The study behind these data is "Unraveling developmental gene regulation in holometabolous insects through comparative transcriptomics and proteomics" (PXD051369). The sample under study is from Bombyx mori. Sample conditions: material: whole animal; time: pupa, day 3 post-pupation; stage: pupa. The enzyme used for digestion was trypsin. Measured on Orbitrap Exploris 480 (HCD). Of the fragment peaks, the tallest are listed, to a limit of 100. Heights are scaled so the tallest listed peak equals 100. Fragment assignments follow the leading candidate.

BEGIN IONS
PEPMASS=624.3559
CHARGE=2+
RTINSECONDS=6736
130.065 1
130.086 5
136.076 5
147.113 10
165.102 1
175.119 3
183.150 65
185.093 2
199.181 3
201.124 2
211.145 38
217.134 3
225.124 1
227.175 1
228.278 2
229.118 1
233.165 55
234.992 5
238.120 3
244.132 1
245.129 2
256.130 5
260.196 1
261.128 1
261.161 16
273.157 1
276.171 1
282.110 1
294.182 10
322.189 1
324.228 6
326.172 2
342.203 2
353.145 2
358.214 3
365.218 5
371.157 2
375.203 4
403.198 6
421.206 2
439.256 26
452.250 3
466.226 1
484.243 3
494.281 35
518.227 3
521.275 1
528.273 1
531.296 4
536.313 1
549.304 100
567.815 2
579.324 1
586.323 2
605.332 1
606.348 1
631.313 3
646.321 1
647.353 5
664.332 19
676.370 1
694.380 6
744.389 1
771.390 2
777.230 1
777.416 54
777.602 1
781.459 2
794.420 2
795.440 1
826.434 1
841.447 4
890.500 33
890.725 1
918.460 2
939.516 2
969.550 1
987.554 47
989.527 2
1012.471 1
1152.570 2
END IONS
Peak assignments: 147.113 -> y_1 | 294.182 -> y_2 | 365.218 -> y_3 | 452.250 -> y_4 | 549.304 -> y_5 | 664.332 -> y_6 | 777.416 -> y_7 | 890.500 -> y_8 | 987.554 -> y_9 | 494.281 -> y_9 2+ | 567.815 -> y_10 2+ | 261.161 -> b_2 | 358.214 -> b_3 | 130.086 -> y_1-NH3 | 276.171 -> y_2-H2O | 531.296 -> y_5-H2O | 646.321 -> y_6-H2O | 969.550 -> y_9-H2O | 233.165 -> a_2 | 183.150 -> internal PL-CO | 185.093 -> internal PS | 199.181 -> internal LL-CO | 201.124 -> internal LD-CO | 211.145 -> internal PL | 217.134 -> internal FP-CO | 227.175 -> internal LL | 229.118 -> internal LD | 238.120 -> internal PSA-H2O | 245.129 -> internal FP | 256.130 -> internal PSA | 324.228 -> internal PLL | 326.172 -> internal LDP | 342.203 -> internal LLD | 371.157 -> internal DPSA | 403.198 -> internal PSAF | 439.256 -> internal PLLD | 536.313 -> internal PLLDP
Sequence: IFPLLDPSAFK
Certainty: near certain, 99%
Mods: none
Calculated mass: 1246.6962 Da
Precursor mass error: +0.9 ppm
Explained intensity: 86%
Bonds covered: 10 of 10
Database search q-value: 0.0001
Protein match: Sarcosine dehydrogenase, mitochondrial (A0A8R2AUL4)
Protein positions: 161-171
Taxon: Bombyx mori
Neutral mass: 1246.697 Da
Order not shown by the fragments: none